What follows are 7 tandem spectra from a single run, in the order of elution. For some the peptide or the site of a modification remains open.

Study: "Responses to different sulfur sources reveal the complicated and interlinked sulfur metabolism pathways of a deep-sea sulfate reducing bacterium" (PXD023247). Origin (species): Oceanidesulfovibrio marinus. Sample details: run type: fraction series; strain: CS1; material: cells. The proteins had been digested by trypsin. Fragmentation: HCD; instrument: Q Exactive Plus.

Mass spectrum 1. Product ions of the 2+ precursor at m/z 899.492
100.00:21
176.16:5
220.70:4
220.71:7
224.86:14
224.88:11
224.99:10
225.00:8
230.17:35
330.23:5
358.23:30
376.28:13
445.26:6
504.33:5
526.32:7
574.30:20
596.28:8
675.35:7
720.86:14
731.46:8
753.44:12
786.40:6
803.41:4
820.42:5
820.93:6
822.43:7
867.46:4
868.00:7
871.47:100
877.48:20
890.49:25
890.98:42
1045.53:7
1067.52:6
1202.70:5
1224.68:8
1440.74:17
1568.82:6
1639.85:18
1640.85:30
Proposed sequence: [+229.1629]-QSETQIEQVGAK[+229.1629] with a sodium ion in place of a proton (+21.982 Da); the site is not settled
ID confidence: probable
Protein match: Ketol-acid reductoisomerase (NADP(+)) (ilvC, A0A6P1ZGI2); Taxon: Oceanidesulfovibrio marinus; Neutral mass: 1796.969 Da
Marked peaks: 230.17 = cleaved tag; 330.23 = a1; 358.23 = b1; 376.28 = y1; 445.26 = b2; 504.33 = y3; 574.30 = b3; 675.35 = b4; 731.46 = y5; 803.41 = b5; 890.49 = prec-H2O++; 890.98 = prec-NH3++; 1067.52 = b7; 1224.68 = y9; 1440.74 = y11

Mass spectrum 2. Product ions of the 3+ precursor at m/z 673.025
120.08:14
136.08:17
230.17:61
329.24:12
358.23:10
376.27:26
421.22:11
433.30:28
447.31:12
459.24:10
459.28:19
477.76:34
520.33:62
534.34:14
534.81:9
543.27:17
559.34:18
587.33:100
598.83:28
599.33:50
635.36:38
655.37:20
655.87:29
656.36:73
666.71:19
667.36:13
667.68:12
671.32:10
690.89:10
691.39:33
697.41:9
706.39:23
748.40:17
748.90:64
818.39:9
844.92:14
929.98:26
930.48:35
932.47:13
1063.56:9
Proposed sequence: [+229.1629]-VAASQYVDLNEEAK[+229.1629] plus a sodium ion in place of a proton (+21.982 Da), site not determined
ID confidence: outside chance
Neutral mass: 2016.053 Da
Marked peaks: 136.08 = Imm-Y; 230.17 = cleaved tag; 329.24 = b1; 376.27 = y1; 447.31 = y2; 477.76 = y6++; 844.92 = y13++; 1063.56 = b8

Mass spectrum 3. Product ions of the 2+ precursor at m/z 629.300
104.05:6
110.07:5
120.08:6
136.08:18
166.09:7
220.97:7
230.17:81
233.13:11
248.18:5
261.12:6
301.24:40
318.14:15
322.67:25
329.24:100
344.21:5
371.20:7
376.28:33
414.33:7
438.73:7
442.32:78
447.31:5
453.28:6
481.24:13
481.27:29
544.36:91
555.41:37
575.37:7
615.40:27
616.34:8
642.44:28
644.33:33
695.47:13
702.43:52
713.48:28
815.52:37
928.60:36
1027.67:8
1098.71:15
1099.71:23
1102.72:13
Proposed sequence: [+229.1629]-NHYPYGMF
ID confidence: favoured
Neutral mass: 1256.585 Da
Marked peaks: 104.05 = Imm-M; 110.07 = Imm-H; 120.08 = Imm-F; 136.08 = Imm-Y; 166.09 = y1; 230.17 = cleaved tag; 344.21 = b1; 371.20 = b4++; 453.28 = a2; 481.24 = b6++; 481.27 = b2; 616.34 = a3; 644.33 = b3

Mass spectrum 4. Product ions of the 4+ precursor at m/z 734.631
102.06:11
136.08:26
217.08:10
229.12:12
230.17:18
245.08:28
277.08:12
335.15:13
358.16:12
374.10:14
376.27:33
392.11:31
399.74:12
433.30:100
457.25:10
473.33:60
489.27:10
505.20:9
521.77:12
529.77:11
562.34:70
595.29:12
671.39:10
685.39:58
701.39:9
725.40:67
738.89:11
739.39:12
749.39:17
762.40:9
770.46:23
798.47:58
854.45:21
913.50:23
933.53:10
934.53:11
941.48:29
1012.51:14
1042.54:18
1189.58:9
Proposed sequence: [+229.1629]-DAC[+57.0215]DLISDK[+229.1629]PEC[+57.0215]PLIDEEK[+229.1629] isolated at M+1
ID confidence: uncertain
Neutral mass: 2934.495 Da (M+1 peak)
Marked peaks: 102.06 = Imm-E; 230.17 = cleaved tag; 376.27 = y1; 738.89 = b9++; 739.39 = b9++ M+1; 749.39 = y4

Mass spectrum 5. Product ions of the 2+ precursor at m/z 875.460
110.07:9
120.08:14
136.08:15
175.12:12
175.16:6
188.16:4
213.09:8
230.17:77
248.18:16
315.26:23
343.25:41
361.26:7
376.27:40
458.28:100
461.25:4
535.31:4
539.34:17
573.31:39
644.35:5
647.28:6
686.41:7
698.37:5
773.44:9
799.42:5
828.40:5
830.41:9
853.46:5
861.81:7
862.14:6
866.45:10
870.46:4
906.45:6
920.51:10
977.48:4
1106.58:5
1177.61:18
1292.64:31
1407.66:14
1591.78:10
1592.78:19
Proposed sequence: [+229.1629]-IN[+0.9840]DAGEFSFYK[+229.1629]
ID confidence: secure
Formula: C76[13C]8H122N14[15N]2O24; Matched intensity: 77%; Protein match: ABC transporter substrate-binding protein (DQK91_13695, A0A6P1ZF97); Taxon: Oceanidesulfovibrio marinus; Neutral mass: 1748.905 Da
Marked peaks: 120.08 = Imm-F; 136.08 = Imm-Y; 230.17 = cleaved tag; 315.26 = a1; 343.25 = b1; 376.27 = y1; 458.28 = b2; 539.34 = y2; 573.31 = b3; 644.35 = b4; 686.41 = y3; 773.44 = y4; 830.41 = b6; 866.45 = prec-H2O++; 920.51 = y5; 977.48 = b7; 1106.58 = y7; 1177.61 = y8; 1292.64 = y9; 1407.66 = y10

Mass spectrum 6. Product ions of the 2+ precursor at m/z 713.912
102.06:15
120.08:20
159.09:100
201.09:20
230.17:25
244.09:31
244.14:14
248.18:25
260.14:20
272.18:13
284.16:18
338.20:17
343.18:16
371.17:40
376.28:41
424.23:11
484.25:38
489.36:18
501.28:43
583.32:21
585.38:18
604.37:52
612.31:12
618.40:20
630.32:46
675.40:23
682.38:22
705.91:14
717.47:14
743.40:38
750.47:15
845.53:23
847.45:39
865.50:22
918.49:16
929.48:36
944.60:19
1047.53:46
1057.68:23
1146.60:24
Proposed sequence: TSIFIDGGFLK[+229.1629]
ID confidence: probable
Formula: C65[13C]4H108N13[15N]O18; Matched intensity: 15%; Protein match: NYN domain-containing protein (DQK91_09150, A0A6P1ZKG8); Taxon: Oceanidesulfovibrio marinus; Neutral mass: 1425.809 Da
Marked peaks: 120.08 = Imm-F; 230.17 = cleaved tag; 284.16 = b3-H2O; 376.28 = y1; 489.36 = y2; 750.47 = y5; 865.50 = y6

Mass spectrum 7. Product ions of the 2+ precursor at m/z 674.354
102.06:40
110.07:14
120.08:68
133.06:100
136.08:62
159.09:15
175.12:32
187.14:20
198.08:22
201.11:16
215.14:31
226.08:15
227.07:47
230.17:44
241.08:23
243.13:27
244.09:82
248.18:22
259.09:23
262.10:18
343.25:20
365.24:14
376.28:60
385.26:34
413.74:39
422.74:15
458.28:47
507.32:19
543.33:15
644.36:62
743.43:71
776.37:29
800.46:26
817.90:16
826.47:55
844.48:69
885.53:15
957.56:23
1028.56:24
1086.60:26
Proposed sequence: [+229.1629]-LDWVTLEEN
ID confidence: secure
Formula: C58[13C]4H95N12[15N]O20; Matched intensity: 57%; Neutral mass: 1346.693 Da
Marked peaks: 102.06 = Imm-E; 133.06 = y1; 159.09 = Imm-W; 187.14 = int. TL-CO; 215.14 = int. TL; 230.17 = cleaved tag; 241.08 = int. EE-H2O; 243.13 = int. LE; 244.09 = y2-H2O; 259.09 = int. EE; 262.10 = y2; 343.25 = b1; 458.28 = b2; 644.36 = b3; 743.43 = b4; 826.47 = b5-H2O; 844.48 = b5; 957.56 = b6; 1086.60 = b7